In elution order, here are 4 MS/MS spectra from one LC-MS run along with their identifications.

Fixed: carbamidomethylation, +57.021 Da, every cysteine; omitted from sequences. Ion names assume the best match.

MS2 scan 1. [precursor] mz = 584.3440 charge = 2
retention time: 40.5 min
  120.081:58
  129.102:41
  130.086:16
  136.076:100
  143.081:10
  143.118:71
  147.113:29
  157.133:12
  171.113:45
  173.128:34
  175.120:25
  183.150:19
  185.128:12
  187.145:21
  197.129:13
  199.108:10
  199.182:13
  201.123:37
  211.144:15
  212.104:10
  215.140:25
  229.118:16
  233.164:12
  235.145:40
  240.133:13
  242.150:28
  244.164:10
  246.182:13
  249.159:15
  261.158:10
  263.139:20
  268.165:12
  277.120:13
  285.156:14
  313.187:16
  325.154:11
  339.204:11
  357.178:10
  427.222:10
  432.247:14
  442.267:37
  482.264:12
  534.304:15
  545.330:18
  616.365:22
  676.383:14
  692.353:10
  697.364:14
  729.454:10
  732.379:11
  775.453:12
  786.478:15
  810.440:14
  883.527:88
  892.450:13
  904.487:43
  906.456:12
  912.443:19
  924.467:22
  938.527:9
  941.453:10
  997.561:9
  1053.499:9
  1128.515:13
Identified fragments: [(147.113, "y1"), (246.182, "y2"), (432.247, "y4"), (545.330, "y5"), (616.365, "y6"), (729.454, "y7"), (786.478, "y8"), (883.527, "y9"), (442.267, "y9²⁺"), (997.561, "y10"), (171.113, "b2"), (285.156, "b3"), (129.102, "y1-H2O"), (130.086, "y1-NH3"), (534.304, "b6-H2O"), (775.453, "b9-H2O"), (904.487, "b10-H2O"), (143.118, "a2"), (242.150, "GLA internal"), (268.165, "PGL internal"), (339.204, "PGLA internal")]
Putative peptide: GLNPGLAIGEVK, probability 0.99

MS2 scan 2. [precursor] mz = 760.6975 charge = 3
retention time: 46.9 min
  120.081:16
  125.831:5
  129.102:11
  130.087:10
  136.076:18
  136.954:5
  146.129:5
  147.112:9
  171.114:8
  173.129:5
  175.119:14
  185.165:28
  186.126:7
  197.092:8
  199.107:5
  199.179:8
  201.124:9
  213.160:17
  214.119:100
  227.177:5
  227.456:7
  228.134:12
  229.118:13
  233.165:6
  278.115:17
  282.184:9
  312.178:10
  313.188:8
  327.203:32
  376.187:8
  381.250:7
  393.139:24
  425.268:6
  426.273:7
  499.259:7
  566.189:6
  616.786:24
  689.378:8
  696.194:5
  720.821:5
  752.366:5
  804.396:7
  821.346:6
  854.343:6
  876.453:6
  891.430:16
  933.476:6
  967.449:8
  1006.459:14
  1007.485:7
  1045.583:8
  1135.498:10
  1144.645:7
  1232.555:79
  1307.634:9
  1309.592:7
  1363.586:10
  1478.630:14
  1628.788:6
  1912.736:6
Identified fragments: [(175.119, "y1"), (312.178, "y2"), (425.268, "y3"), (689.378, "y5"), (804.396, "y6"), (891.430, "y7"), (1006.459, "y8"), (1135.498, "y9"), (1232.555, "y10"), (616.786, "y10²⁺"), (1363.586, "y11"), (1478.630, "y12"), (821.346, "y13²⁺"), (214.119, "b2"), (327.203, "b3"), (426.273, "b4"), (197.092, "b2-NH3"), (186.126, "a2"), (185.165, "IV-CO internal"), (213.160, "IV internal"), (228.134, "NI internal"), (278.115, "NY internal"), (313.188, "VVN internal"), (393.139, "NYD internal"), (136.076, "imm. Y")]
Putative peptide: VNIVVNYDMPEDSDTYLHR, probability 0.99

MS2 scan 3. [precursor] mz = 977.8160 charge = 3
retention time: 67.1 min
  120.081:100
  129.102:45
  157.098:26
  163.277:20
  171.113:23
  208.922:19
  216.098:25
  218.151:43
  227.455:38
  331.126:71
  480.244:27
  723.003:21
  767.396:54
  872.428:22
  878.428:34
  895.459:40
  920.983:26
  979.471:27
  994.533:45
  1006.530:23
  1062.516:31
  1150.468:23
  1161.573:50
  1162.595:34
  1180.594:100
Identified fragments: [(218.151, "y2"), (480.244, "y4"), (767.396, "y7"), (895.459, "y8"), (994.533, "y9"), (1180.594, "y11"), (157.098, "b2"), (1062.516, "b10"), (1161.573, "b11"), (878.428, "y8-NH3"), (1162.595, "y11-H2O"), (129.102, "a2"), (171.113, "LG internal"), (216.098, "SQ internal"), (331.126, "SQD internal"), (120.081, "imm. F")]
Putative peptide: GVLGYTEDQVVSQDFIGEVQTSVFDAK, probability 0.90

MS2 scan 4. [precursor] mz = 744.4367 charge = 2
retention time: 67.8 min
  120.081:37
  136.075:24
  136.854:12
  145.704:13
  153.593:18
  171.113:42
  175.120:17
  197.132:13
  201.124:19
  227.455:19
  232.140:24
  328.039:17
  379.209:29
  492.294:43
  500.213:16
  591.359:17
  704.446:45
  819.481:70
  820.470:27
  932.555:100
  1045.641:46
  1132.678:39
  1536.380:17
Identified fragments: [(175.120, "y1"), (232.140, "y2"), (379.209, "y3"), (492.294, "y4"), (591.359, "y5"), (704.446, "y6"), (819.481, "y7"), (932.555, "y8"), (1045.641, "y9"), (1132.678, "y10"), (171.113, "b2"), (201.124, "SL internal"), (120.081, "imm. F")]
Putative peptide: LGANSLLDLVIFGR, probability 0.99

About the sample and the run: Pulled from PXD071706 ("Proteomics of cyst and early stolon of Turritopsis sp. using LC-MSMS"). Sample conditions: organism: Turritopsis sp; material: early stolon; treatment: mechanical injury. Cleavage enzyme: trypsin. Fragmentation by HCD; spectra measured on LTQ Orbitrap.